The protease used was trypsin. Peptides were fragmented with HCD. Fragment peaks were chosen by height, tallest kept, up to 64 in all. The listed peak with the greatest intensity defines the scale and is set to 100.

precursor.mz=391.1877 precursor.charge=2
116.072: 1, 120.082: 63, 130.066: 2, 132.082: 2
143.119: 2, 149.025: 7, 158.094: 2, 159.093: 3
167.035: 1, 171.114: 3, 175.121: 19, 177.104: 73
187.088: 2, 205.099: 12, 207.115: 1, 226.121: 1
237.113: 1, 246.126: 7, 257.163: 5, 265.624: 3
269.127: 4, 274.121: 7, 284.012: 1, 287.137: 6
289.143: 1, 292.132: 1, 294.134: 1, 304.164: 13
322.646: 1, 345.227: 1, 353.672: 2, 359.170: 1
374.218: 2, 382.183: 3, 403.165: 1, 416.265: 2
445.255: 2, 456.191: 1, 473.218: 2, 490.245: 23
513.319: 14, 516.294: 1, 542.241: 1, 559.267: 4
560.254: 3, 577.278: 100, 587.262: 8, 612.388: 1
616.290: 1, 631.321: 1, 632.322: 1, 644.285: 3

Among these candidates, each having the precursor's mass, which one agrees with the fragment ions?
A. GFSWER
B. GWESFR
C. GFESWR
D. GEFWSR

Answer: A

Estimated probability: 90%
Marked peaks: 175.121 [y1+], 304.164 [y2+], 490.245 [y3+], 577.278 [y4+], 289.143 [y4++], 205.099 [b2+], 292.132 [b3+], 158.094 [y1-NH3+], 287.137 [y2-NH3+], 473.218 [y3-NH3+], 559.267 [y4-H2O+], 560.254 [y4-NH3+], 353.672 [y5-H2O++], 187.088 [b2-H2O+], 274.121 [b3-H2O+], 177.104 [a2+], 382.183 [p-H2O++], 403.165 [int SWE], 120.082 [imm(F)], 159.093 [imm(W)]